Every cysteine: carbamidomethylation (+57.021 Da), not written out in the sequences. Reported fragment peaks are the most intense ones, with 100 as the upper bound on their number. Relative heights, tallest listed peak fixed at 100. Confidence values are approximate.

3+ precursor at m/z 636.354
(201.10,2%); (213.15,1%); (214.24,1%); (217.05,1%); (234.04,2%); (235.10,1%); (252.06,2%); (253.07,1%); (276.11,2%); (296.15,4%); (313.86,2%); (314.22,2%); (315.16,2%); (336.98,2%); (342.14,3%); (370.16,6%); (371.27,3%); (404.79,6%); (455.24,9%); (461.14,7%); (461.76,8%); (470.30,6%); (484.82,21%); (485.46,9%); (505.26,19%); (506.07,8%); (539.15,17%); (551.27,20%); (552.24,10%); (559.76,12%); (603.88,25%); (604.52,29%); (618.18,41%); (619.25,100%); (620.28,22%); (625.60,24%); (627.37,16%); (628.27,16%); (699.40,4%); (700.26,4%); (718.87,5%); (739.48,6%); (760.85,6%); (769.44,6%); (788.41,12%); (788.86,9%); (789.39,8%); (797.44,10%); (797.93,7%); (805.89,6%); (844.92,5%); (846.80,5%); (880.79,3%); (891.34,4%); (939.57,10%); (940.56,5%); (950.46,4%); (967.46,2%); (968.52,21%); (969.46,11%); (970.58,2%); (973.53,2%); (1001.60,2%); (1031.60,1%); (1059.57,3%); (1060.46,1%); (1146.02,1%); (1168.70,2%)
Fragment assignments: 370.16 y3 +TIH, 699.40 y6 +ETV, 968.52 y9 +PTA, 484.82 y9²⁺, 1168.70 y11 +SL, 797.44 y15²⁺, 314.22 b3 +ISL, 739.48 b7, 939.57 b9 +SL, 769.44 b15²⁺, 950.46 y9-H2O, 788.41 y15-H2O²⁺, 844.92 y16-H2O²⁺, 296.15 b3-H2O, 940.56 b9 iso1, 969.46 y9 iso1
Call: ISLPSIQSLPTAETVTIH
How sure: strong, 90%
Matched intensity: 21%
Bond coverage: 5 of 17
Protein's organism: Saccharomyces cerevisiae
Specificity: one end was not made by the enzyme

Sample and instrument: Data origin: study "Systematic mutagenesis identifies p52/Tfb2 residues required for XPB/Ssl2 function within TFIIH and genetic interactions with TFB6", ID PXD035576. Sample origin: Saccharomyces cerevisiae. Recorded for this sample: material: Rad3-protein A immunoprecipitate (TFIIH) from whole-cell extract; medium: CSM minus leucine; extract: IgG pull-down, TEV elution, trypsin digest. The protein sample was treated with trypsin for digestion. Spectra were acquired on Orbitrap Eclipse. Expect fragment mass errors of up to 0.5 m/z.